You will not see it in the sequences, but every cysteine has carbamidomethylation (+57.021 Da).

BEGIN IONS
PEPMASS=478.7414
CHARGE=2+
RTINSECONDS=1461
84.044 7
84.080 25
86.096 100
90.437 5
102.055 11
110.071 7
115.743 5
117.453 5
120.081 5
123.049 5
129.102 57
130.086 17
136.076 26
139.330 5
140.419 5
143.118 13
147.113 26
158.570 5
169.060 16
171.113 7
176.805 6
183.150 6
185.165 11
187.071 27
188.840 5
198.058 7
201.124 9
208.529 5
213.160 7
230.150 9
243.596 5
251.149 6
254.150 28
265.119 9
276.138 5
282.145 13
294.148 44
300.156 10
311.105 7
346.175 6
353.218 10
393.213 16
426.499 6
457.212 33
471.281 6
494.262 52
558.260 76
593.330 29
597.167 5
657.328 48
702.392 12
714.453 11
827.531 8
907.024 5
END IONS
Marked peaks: 86.10 = L/I immonium | 558.26 = y4 | 129.10 = y1-H2O | 494.26 = y4-CH4SO | 657.33 = y5 | 294.15 = y2 | 457.21 = y3 | 593.33 = y5-CH4SO | 187.07 = b2 | 147.11 = y1 | 136.08 = Y immonium | 84.08 = K-NH3 immonium | 130.09 = y1-NH3 | 393.21 = y3-CH4SO | 169.06 = b2-H2O | 282.15 = b3-H2O | 143.12 = internal-GI-CO | 185.17 = internal-IV-CO | 102.06 = a1 | 300.16 = b3 | 230.15 = y2-CH4SO | 201.12 = internal-VT | 265.12 = internal-TY | 84.04 = E-H2O immonium | 213.16 = internal-IV | 171.11 = internal-GI | 311.11 = internal-YM(ox) | 276.14 = y2-H2O
Proposed peptides:
* EGIVTYM(ox)K: 99%
Modifications: oxidation on M7
Formula: C42H69N9O14S
Calculated monoisotopic mass: 955.4685 Da
Error: -0.2 ppm
Precursor neutral mass: 955.468 Da

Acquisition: In terms of species, the sample is from Prevotella intermedia ATCC 25611 = DSM 20706. Conditions of this sample: strain: ATCC 25611. Enzyme: trypsin. Mass spectrometer: Orbitrap Fusion Lumos.